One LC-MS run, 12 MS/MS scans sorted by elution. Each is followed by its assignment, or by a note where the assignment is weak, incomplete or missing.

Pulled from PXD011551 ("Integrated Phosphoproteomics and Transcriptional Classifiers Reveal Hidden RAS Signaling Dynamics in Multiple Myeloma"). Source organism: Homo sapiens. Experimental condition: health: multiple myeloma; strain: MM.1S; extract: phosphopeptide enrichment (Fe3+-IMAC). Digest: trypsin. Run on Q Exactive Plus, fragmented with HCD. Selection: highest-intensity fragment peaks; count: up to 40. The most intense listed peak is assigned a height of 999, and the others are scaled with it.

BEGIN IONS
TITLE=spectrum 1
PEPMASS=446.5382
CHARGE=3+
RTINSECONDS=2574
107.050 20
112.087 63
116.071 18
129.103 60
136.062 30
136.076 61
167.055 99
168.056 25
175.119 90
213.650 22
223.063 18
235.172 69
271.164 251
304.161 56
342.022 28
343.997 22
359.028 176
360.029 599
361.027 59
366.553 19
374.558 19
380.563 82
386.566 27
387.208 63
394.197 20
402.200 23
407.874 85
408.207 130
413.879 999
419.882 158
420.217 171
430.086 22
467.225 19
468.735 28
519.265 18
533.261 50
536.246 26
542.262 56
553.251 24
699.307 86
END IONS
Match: LRRDYS(+79.97)YER
Match probability: 0.99
PTMs: phosphorylation on S6
Annotation: 112.09 = imm R-NH3, 136.08 = imm Y, 175.12 = y1, 213.65 = b3²⁺, 271.16 = b4²⁺, 304.16 = y2, 387.21 = b6-H3PO4²⁺, 413.88 = parent-H3PO4³⁺, 467.23 = y3, 468.74 = b7-H3PO4²⁺, 533.26 = b8-H3PO4²⁺, 536.25 = y4-H3PO4, 699.31 = y5-H3PO4

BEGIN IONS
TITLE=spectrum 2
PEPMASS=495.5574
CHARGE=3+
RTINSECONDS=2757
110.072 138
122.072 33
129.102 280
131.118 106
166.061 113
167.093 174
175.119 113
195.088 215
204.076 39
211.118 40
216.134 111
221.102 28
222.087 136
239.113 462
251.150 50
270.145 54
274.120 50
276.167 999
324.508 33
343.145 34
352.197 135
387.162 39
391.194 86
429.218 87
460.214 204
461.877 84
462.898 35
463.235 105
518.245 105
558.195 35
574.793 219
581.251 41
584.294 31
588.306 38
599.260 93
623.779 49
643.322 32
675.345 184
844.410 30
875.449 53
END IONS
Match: THLC(+57.02)SLSKS(+79.97)DTR
Match probability: 0.98
PTMs: carbamidomethylation on C4 and phosphorylation on S9
Annotation: 110.07 = imm H, 175.12 = y1, 211.12 = a2, 216.13 = int SK, 221.10 = b2-H2O, 239.11 = b2, 251.15 = int HL, 274.12 = int LC(+57.02), 276.17 = y2, 352.20 = b3, 387.16 = y6²⁺, 391.19 = y3, 460.21 = y4-H3PO4, 461.88 = y11³⁺, 462.90 = parent-H3PO4³⁺, 518.25 = y9-H3PO4²⁺, 558.20 = y4, 574.79 = y10-H3PO4²⁺, 581.25 = b5-H2O, 588.31 = y5-H3PO4, 599.26 = b5, 623.78 = y10²⁺, 643.32 = y11-H3PO4²⁺, 675.35 = y6-H3PO4, 875.45 = y8-H3PO4

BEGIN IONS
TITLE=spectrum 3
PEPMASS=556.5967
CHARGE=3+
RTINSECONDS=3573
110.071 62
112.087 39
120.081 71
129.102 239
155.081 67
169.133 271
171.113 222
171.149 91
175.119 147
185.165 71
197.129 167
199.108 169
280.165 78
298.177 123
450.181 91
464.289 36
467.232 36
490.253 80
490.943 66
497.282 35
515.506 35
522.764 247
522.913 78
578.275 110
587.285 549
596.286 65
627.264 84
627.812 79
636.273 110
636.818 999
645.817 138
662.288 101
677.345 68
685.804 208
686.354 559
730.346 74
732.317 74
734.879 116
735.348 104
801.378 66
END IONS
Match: TPVVESARPNS(+79.97)TSSR
Match probability: 0.35
Could also be: TPVVESARPNSTSS(+79.97)R [0.20]; TPVVESARPNSTS(+79.97)SR [0.20]; TPVVESARPNST(+79.97)SSR [0.20]
The fragments leave the site open.
Annotation (best match): 112.09 = imm R-NH3, 169.13 = int PV-CO, 171.11 = a2, 175.12 = y1, 197.13 = int PV, 199.11 = b2, 280.17 = b3-H2O, 298.18 = b3, 522.76 = y10-H3PO4²⁺, 522.91 = y14³⁺, 587.29 = y11-H3PO4²⁺, 627.26 = y11-H2O²⁺, 636.27 = y11²⁺, 636.82 = y12-H3PO4²⁺, 685.80 = y12²⁺, 686.35 = y13-H3PO4²⁺, 730.35 = y7-H3PO4, 734.88 = y14-H3PO4²⁺, 735.35 = y13²⁺

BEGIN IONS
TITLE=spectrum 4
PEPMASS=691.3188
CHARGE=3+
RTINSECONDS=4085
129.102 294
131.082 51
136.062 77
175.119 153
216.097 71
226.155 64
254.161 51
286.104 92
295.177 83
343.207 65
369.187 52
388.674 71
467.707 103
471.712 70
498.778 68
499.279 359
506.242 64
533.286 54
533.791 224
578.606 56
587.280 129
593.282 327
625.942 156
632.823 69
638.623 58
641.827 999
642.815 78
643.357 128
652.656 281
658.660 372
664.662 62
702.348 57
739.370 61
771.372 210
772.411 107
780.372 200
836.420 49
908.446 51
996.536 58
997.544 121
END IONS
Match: SAGAKS(+79.97)SGGREDLESSGLQR
Match probability: 0.50
Could also be: SAGAKSS(+79.97)GGREDLESSGLQR [0.30]
The fragments leave the site open.
Annotation (best match): 131.08 = a2, 175.12 = y1, 216.10 = b3, 658.66 = parent-H3PO4³⁺, 702.35 = y13²⁺, 780.37 = y15-H3PO4²⁺, 908.45 = y18-H3PO4²⁺

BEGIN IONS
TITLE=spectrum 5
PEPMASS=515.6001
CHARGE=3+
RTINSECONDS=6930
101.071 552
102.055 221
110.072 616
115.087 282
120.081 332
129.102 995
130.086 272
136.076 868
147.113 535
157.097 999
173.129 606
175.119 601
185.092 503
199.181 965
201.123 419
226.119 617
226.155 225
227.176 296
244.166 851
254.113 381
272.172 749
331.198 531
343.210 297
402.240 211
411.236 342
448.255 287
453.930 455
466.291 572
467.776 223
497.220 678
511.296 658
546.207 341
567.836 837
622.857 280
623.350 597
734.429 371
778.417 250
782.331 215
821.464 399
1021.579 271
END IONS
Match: SPQLSLS(+79.97)PRPASPK
Match probability: 0.55
Could also be: SPQLSLSPRPAS(+79.97)PK [0.45]
The fragments leave the site open.
Annotation (best match): 101.07 = imm Q, 129.10 = y1-H2O, 130.09 = y1-NH3, 147.11 = y1, 157.10 = a2, 185.09 = b2, 226.16 = y2-H2O, 244.17 = y2, 331.20 = y3, 402.24 = y4, 411.24 = y8-H3PO4²⁺, 467.78 = y9-H3PO4²⁺, 511.30 = y10-H3PO4²⁺, 567.84 = y11-H3PO4²⁺, 734.43 = y7-H2O, 821.46 = y8-H3PO4, 1021.58 = y10-H3PO4

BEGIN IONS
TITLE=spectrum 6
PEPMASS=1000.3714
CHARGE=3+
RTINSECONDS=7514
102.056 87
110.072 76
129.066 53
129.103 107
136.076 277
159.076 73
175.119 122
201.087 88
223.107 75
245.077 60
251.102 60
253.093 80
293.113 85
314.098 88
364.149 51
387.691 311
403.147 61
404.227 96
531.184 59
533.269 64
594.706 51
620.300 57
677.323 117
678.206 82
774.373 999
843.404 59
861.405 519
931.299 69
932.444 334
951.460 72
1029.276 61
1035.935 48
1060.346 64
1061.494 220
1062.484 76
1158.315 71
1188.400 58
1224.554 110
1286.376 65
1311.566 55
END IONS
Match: HDYDDS(+79.97)SEEQSAEDSYEASPGSETQR
Match probability: 0.60
Could also be: HDYDDSS(+79.97)EEQSAEDSYEASPGSETQR [0.40]
The fragments leave the site open.
Annotation (best match): 102.06 = imm E, 110.07 = imm H, 136.08 = imm Y, 159.08 = int SA, 175.12 = y1, 201.09 = int AE, 223.11 = int SY-CO, 245.08 = int ED, 251.10 = int SY, 253.09 = b2, 293.11 = int YE, 364.15 = int YEA, 387.69 = y7²⁺, 403.15 = int SAED, 404.23 = y3, 531.18 = b4, 533.27 = y4, 594.71 = b10-H3PO4²⁺, 620.30 = y5, 677.32 = y6, 678.21 = b11-H2O²⁺, 774.37 = y7, 843.40 = y8-H2O, 861.41 = y8, 931.30 = b8-H3PO4, 932.44 = y9, 1029.28 = b8, 1060.35 = b9-H3PO4, 1061.49 = y10, 1158.32 = b9, 1188.40 = b10-H3PO4, 1224.55 = y11, 1286.38 = b10, 1311.57 = y12

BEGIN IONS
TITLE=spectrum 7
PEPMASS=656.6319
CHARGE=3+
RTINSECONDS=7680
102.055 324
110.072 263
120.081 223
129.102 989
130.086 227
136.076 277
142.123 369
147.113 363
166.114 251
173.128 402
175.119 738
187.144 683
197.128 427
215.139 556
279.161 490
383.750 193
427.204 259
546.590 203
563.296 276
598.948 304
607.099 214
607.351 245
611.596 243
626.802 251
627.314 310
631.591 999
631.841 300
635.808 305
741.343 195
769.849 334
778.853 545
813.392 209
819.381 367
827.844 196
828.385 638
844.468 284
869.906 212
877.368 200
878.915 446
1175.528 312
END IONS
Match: ITVGNDHFC(+57.02)VST(+79.97)PERR
Match probability: 0.60
Could also be: ITVGNDHFC(+57.02)VS(+79.97)TPERR [0.25]
The fragments leave the site open.
Annotation (best match): 102.06 = imm E, 110.07 = imm H, 120.08 = imm F, 166.11 = y2²⁺, 175.12 = y1, 187.14 = a2, 197.13 = b2-H2O, 215.14 = b2, 279.16 = y4²⁺, 635.81 = y10-H3PO4²⁺, 778.85 = y13-H3PO4²⁺, 827.84 = y13²⁺, 828.39 = y14-H3PO4²⁺, 878.92 = y15-H3PO4²⁺

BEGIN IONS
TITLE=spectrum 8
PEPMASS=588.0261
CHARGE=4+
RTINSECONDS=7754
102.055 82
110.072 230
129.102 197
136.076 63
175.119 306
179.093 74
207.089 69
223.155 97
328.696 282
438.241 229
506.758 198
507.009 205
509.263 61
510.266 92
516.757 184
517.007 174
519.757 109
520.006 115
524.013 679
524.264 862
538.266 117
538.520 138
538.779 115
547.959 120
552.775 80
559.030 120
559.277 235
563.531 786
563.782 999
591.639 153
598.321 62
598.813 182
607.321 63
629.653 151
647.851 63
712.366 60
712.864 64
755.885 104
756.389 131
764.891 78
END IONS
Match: TGSHNMLSEVANS(+79.97)REPIRDR
Match probability: 0.60
Could also be: TGS(+79.97)HNMLSEVANSREPIRDR [0.15]; TGSHNMLS(+79.97)EVANSREPIRDR [0.10]
The fragments leave the site open.
Annotation (best match): 102.06 = imm E, 110.07 = imm H, 175.12 = y1, 328.70 = y5²⁺, 563.53 = parent-H3PO4⁴⁺, 563.78 = parent-H3PO4⁴⁺ 13C, 598.32 = y10-H3PO4²⁺, 647.85 = y11-H3PO4²⁺, 712.37 = y12-H3PO4²⁺, 712.86 = y12-H3PO4²⁺ 13C, 755.89 = y13-H3PO4²⁺, 756.39 = y13-H3PO4²⁺ 13C

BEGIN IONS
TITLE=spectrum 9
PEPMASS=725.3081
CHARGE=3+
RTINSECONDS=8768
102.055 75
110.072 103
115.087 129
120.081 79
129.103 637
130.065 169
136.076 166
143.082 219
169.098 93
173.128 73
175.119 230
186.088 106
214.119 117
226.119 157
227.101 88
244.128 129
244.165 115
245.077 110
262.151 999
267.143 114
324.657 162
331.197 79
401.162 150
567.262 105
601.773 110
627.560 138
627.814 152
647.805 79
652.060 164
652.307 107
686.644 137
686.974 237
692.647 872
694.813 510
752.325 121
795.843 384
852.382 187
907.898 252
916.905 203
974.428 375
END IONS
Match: KDELSDWS(+79.97)LAGEDDRDSR
Match probability: 0.99
PTMs: phosphorylation on S8
Annotation: 102.06 = imm E, 175.12 = y1, 226.12 = b2-H2O, 227.10 = b2-NH3, 244.13 = b2, 245.08 = int DE, 262.15 = y2, 267.14 = y4²⁺, 324.66 = y5²⁺, 567.26 = y10²⁺, 601.77 = y11-H3PO4²⁺, 692.65 = parent-H3PO4³⁺, 694.81 = y12-H3PO4²⁺, 752.33 = y13-H3PO4²⁺, 795.84 = y14-H3PO4²⁺, 852.38 = y15-H3PO4²⁺, 907.90 = b16-H3PO4²⁺, 916.91 = y16-H3PO4²⁺, 974.43 = y17-H3PO4²⁺

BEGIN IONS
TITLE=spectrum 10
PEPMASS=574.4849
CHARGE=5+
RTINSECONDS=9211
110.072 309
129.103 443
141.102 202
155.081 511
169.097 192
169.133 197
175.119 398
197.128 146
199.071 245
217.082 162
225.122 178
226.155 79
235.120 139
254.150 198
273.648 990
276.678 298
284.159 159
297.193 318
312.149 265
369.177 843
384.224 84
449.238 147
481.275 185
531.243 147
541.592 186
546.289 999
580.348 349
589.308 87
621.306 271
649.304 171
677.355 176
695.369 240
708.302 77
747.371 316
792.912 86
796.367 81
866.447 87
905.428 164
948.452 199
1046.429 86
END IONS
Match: ESIPAKSPVPGVDPVVSHS(+79.97)PFDPHHR
Match probability: 0.60
Could also be: ESIPAKSPVPGVDPVVS(+79.97)HSPFDPHHR [0.30]
The fragments leave the site open.
Annotation (best match): 110.07 = imm H, 141.10 = int PA-CO, 155.08 = int PG, 169.10 = int PA, 169.13 = int PV-CO, 175.12 = y1, 197.13 = int PV, 199.07 = b2-H2O, 217.08 = b2, 225.12 = y3²⁺, 235.12 = int PH, 254.15 = int VPG, 273.65 = y4²⁺, 284.16 = int SPV, 297.19 = int PAK, 369.18 = int PGVD, 384.22 = int PAKS, 449.24 = y3, 481.28 = int PAKSP, 531.24 = y13³⁺, 546.29 = y4, 580.35 = int PAKSPV, 695.37 = b7-H2O, 747.37 = y13-H3PO4²⁺, 796.37 = y13²⁺, 905.43 = y7

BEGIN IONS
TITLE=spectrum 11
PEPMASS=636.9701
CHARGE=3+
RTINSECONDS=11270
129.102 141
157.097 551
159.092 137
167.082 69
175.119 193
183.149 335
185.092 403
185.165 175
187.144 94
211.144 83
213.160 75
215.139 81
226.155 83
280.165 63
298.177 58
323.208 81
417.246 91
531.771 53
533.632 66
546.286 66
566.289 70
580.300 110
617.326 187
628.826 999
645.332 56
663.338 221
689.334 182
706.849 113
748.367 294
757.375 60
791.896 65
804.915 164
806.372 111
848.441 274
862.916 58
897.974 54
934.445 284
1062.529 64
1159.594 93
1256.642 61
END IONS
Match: SPITSS(+79.97)PPKWMAEIER
Match probability: 0.98
PTMs: phosphorylation on S6
Annotation: 157.10 = a2, 159.09 = imm W, 167.08 = b2-H2O, 175.12 = y1, 183.15 = int PI-CO, 185.09 = b2, 187.14 = int IT-CO, 211.14 = int PI, 215.14 = int IT, 226.16 = int PK, 280.17 = b3-H2O, 298.18 = b3, 323.21 = int PPK, 417.25 = y3, 531.77 = y8²⁺, 546.29 = y4, 580.30 = y9²⁺, 617.33 = y5, 628.83 = y10²⁺, 663.34 = y11-H3PO4²⁺, 706.85 = y12-H3PO4²⁺, 748.37 = y6, 757.38 = y13-H3PO4²⁺, 806.37 = y13²⁺, 862.92 = y14²⁺, 934.45 = y7, 1159.59 = y9, 1256.64 = y10

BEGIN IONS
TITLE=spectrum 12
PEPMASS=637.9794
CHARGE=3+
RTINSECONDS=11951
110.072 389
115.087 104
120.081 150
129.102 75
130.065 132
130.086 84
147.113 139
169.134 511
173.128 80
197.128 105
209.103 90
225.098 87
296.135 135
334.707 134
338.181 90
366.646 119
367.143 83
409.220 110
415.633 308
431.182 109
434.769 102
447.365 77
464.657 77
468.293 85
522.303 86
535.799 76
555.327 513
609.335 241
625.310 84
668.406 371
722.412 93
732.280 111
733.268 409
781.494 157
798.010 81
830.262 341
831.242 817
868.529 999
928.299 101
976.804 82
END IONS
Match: QNS(+79.97)HWDPVSLISHALK
Match probability: 0.90
PTMs: phosphorylation on S3
Annotation: 110.07 = imm H, 129.10 = y1-H2O, 130.09 = y1-NH3, 147.11 = y1, 169.13 = int PV-CO, 197.13 = int PV, 209.10 = int HA, 225.10 = b2-H2O, 296.14 = int SHA, 334.71 = y6²⁺, 338.18 = int ISH, 409.22 = int ISHA, 415.63 = b6-H2O²⁺, 434.77 = y8²⁺, 464.66 = b7-NH3²⁺, 468.29 = y4, 555.33 = y5, 668.41 = y6, 781.49 = y7, 830.26 = b6-H2O, 831.24 = b6-NH3, 868.53 = y8, 928.30 = b7-NH3